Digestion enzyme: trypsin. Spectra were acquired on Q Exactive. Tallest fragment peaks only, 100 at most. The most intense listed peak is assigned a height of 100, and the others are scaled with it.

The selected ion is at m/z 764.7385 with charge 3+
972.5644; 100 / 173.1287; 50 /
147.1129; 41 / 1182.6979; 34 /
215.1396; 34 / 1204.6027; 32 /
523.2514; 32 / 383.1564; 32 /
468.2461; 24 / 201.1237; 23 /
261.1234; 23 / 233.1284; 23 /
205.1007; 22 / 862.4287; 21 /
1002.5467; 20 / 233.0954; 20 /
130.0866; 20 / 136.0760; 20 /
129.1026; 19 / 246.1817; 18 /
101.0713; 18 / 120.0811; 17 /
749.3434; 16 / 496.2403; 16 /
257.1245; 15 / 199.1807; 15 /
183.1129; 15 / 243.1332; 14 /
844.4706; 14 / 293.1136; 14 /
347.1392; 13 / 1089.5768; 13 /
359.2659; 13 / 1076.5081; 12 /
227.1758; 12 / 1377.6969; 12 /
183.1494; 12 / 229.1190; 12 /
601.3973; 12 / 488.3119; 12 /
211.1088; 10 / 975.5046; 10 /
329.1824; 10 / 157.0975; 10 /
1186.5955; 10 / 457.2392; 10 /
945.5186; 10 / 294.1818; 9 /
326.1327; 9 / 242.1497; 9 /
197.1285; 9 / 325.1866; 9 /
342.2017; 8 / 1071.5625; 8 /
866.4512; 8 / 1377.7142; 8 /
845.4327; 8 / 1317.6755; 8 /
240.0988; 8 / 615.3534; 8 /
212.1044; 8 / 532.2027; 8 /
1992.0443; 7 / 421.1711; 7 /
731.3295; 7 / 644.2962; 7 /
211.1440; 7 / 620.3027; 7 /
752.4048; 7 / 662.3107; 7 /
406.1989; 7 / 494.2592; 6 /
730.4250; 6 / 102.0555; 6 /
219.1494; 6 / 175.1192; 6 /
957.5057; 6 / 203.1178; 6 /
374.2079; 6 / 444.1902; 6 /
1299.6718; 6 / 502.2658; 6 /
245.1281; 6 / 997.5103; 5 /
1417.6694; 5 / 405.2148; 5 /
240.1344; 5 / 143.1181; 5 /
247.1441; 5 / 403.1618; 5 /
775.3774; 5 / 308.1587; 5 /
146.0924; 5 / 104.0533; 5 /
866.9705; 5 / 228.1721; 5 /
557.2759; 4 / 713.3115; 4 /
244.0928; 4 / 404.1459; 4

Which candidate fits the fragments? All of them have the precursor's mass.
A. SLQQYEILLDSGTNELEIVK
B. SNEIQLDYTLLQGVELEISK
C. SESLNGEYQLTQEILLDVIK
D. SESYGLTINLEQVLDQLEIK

A, which is SLQQYEILLDSGTNELEIVK.

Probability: 0.99
Peak identities: 147.11 y1, 246.18 y2, 359.27 y3, 488.31 y4, 601.40 y5, 730.43 y6, 844.47 y7, 945.52 y8, 1002.55 y9, 1089.58 y10, 1204.60 y11, 1317.68 y12, 201.12 b2, 329.18 b3, 457.24 b4, 620.30 b5, 749.34 b6, 862.43 b7, 975.50 b8, 129.10 y1-H2O, 130.09 y1-NH3, 228.17 y2-H2O, 1299.67 y12-H2O, 183.11 b2-H2O, 731.33 b6-H2O, 957.51 b8-H2O, 1071.56 b9-NH3, 1186.60 b10-NH3, 173.13 a2, 342.20 int LLD, 403.16 int QYE-H2O, 406.20 int YEI, 421.17 int QYE, 101.07 immonium Q, 102.06 immonium E, 136.08 immonium Y